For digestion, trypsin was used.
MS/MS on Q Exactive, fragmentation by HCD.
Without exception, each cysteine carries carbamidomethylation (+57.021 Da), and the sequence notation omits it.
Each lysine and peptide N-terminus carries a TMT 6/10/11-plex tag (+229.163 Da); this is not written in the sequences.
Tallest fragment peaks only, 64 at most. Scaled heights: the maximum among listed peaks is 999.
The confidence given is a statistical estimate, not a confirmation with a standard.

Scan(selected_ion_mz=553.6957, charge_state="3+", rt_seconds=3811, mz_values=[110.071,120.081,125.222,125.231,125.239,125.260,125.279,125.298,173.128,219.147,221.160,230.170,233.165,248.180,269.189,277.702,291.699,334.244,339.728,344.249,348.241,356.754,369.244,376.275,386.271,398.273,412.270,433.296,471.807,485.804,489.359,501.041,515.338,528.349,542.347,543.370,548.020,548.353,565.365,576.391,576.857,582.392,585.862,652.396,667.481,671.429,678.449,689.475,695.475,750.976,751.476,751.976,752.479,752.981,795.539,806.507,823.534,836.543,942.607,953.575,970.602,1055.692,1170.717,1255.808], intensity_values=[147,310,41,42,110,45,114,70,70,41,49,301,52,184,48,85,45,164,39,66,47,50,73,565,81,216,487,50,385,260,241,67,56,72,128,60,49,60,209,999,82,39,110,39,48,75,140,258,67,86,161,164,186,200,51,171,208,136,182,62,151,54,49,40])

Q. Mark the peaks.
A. 120.081 (immonium F), 230.170 (whole tag), 291.699 (b3^2), 339.728 (b4-NH3^2), 348.241 (b4^2), 376.275 (y1), 386.271 (b1), 412.270 (b5^2), 485.804 (b6^2), 489.359 (y2), 542.347 (b7^2), 548.020 (parent-NH3^3), 548.353 (parent-NH3^3 M+1), 565.365 (b3-NH3), 576.391 (y3), 576.857 (b8-H2O^2), 582.392 (b3), 585.862 (b8^2), 667.481 (a4), 678.449 (b4-NH3), 689.475 (y4), 695.475 (b4), 795.539 (a5), 806.507 (b5-NH3), 823.534 (b5), 836.543 (y5), 942.607 (a6), 953.575 (b6-NH3), 970.602 (b6), 1170.717 (b8)

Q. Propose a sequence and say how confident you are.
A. RPVLQFISIK, probability 99%

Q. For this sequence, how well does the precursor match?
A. Calculation gives m/z 553.6956, hence an error of +0.2 ppm.